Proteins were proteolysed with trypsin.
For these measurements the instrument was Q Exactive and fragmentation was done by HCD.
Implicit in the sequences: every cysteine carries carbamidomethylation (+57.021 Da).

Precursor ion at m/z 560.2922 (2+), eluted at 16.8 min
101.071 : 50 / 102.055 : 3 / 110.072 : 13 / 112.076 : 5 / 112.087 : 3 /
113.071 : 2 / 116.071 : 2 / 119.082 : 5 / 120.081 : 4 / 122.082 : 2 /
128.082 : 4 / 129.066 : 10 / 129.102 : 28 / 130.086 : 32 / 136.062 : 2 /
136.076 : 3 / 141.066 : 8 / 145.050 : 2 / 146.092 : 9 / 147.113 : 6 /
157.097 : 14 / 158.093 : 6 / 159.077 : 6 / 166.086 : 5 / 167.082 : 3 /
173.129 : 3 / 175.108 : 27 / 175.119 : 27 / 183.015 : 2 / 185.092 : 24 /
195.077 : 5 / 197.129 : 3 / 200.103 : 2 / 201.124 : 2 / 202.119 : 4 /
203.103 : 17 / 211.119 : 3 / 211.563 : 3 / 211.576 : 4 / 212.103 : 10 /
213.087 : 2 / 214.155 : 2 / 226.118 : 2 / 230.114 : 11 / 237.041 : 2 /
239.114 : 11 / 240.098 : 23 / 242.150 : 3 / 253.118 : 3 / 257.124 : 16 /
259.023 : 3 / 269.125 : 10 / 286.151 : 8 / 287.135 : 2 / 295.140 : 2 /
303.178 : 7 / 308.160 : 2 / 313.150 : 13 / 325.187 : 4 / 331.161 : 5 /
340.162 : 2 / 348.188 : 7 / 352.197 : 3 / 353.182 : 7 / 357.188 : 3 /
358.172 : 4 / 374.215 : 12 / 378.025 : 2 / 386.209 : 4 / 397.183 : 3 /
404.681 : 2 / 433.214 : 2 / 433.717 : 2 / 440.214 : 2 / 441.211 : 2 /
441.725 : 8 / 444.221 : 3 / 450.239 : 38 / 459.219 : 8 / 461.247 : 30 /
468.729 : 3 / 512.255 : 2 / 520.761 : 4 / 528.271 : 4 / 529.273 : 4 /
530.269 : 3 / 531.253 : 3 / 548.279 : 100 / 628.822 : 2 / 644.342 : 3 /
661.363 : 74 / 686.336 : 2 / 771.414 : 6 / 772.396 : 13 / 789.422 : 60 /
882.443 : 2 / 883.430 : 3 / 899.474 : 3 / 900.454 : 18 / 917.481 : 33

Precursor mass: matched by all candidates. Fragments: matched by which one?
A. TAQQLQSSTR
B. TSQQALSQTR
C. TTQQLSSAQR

TTQQLSSAQR, candidate C.

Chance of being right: 0.99
Ions assigned: y1 175.119, y2 303.178, y3 374.215, y4 461.247, y5 548.279, y6 661.363, y7 789.422, y8 917.481, b2 203.103, b3 331.161, b4 459.219, y1-17 158.093, y2-17 286.151, y3-17 357.188, y4-17 444.221, y5-18 530.269, y5-17 531.253, y6-17 644.342, y7-18 771.414, y7-17 772.396, y7-18^2 386.209, y8-18 899.474, y8-17 900.454, y8-18^2 450.239, b2-18 185.092, b3-18 313.150, b4-18 441.211, a2 175.108, internal SA-18 141.066, internal SA 159.077, internal LS-28 173.129, internal AQ 200.103, internal LS 201.124, internal TQ-28 202.119, internal TQ-18 212.103, internal QL-28 214.155, internal TQ 230.114, internal QL 242.150, internal QQ 257.124, internal SAQ-18 269.125, internal SAQ 287.135, internal TQQ-18 340.162, internal TQQ 358.172, imm. Q 101.071, imm. R-17 112.087